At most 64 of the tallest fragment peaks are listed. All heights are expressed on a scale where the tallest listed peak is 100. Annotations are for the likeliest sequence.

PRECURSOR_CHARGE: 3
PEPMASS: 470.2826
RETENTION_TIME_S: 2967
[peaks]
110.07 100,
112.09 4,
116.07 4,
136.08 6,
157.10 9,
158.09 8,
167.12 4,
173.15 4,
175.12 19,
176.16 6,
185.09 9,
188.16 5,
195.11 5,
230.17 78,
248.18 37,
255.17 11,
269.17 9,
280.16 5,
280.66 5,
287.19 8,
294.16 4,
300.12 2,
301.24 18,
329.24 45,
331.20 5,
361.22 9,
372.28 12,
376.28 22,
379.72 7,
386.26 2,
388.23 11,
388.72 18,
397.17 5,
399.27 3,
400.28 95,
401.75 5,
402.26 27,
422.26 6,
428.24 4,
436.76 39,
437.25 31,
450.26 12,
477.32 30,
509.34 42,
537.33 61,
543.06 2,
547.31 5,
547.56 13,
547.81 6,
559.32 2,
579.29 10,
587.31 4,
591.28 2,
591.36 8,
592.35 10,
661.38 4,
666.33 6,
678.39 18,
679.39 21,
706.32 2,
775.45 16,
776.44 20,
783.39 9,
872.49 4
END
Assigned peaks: imm H (110.07); b2 (400.28); cleaved tag (230.17); b3 (537.33); b1 (329.24); a3 (509.34); y6^2 (436.76); y2 (477.32); y1 (376.28); a1 (301.24); y4 (678.39); y5 (775.45); a2 (372.28); y5^2 (388.23); internal-PS (185.09); internal-PS-CO (157.10); b3^2 (269.17); y3 (591.36); y5-NH3^2 (379.72); internal-PP (195.11); y6-NH3^2 (428.24); y4-NH3 (661.38); internal-PP-CO (167.12)
Interpretation: (tmt)-VAHPPSNTK(tmt) - confident
Chemical formula: C57[13C]8H107N15[15N]2O17 | Theoretical neutral mass: 1407.8240 Da | Mass error: +1.4 ppm | Intensity explained: 64% | Bonds covered: 8 of 8 | Peptide ends: one end was not made by the enzyme | Residues the ladder does not order: none

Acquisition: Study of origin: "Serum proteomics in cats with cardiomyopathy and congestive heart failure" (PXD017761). Taxon: Felis catus. Sample details: material: serum. Proteins were subjected to digestion with trypsin. The spectra were recorded on Q Exactive.